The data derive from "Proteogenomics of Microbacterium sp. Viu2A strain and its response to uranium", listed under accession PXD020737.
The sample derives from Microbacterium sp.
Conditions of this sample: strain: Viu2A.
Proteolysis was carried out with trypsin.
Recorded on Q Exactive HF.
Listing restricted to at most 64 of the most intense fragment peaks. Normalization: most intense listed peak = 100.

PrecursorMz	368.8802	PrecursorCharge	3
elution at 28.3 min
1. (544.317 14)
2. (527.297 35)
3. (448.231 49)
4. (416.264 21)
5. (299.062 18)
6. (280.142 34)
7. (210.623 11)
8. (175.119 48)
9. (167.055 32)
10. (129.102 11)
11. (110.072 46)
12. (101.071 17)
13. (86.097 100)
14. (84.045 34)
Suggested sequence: AAHPALQQLR
How sure: 0.99
Competing matches: none
Mods: none
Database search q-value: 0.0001
From protein: Alpha-1,4-glucan:maltose-1-phosphate maltosyltransferase (glgE, A0A4Y4B2D8)
Position in protein: 604-613
Measured neutral mass: 1103.619 Da
Order not shown by the fragments: A1-H3, P4-A5, Q8-L9
Peak labels:
84.05	Imm-Q-NH3
86.10	Imm-L/I
101.07	Imm-Q
110.07	Imm-H
175.12	y1
280.14	b3
416.26	y3
448.23	b5
527.30	y4-NH3
544.32	y4